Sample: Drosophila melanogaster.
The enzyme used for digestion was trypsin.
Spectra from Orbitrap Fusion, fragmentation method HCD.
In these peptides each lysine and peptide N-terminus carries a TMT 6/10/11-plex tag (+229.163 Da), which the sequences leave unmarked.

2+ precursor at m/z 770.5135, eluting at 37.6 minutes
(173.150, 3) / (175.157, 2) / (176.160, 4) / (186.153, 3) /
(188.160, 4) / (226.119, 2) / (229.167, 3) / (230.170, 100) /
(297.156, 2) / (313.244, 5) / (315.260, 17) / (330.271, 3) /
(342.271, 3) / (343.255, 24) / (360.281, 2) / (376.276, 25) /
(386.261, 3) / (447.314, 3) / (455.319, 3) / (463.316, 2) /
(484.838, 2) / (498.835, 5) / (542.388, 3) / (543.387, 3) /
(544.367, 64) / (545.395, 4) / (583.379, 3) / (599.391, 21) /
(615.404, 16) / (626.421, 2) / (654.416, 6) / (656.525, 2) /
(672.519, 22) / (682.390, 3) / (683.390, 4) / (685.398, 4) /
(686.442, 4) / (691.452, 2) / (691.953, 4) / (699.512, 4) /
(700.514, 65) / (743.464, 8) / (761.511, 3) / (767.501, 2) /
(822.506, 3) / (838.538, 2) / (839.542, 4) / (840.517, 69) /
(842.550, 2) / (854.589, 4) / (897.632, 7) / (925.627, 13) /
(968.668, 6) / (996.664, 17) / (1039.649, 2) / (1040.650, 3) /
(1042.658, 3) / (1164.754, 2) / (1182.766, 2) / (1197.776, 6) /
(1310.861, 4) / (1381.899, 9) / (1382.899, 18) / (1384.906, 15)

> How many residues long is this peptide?
9 amino acid residues.

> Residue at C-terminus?
Lysine, K.

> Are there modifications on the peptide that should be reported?
No, nothing to report.

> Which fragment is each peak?
226.12 (int(PGA)), 230.17 (cleaved tag), 297.16 (int(PGAA)), 315.26 (a1), 343.26 (b1), 376.28 (y1), 447.31 (y2), 455.32 (int(KP)), 463.32 (b5 2+), 498.84 (b6 2+), 544.37 (y3), 583.38 (int(KPGA)), 599.39 (y8 2+), 615.40 (y4), 672.52 (a2), 686.44 (y5), 700.51 (b2), 743.46 (y6), 761.51 (parent-H2O 2+), 840.52 (y7), 854.59 (b4), 897.63 (a5), 925.63 (b5), 968.67 (a6), 996.66 (b6), 1164.75 (b8), 1197.78 (y8)

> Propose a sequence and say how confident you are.
IKPGAAPAK
Posterior probability: 0.99

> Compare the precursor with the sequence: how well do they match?
The computed m/z is 770.5131; the error is therefore +0.5 ppm.

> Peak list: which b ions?
b1, b2, b4, b5, b6 and b8.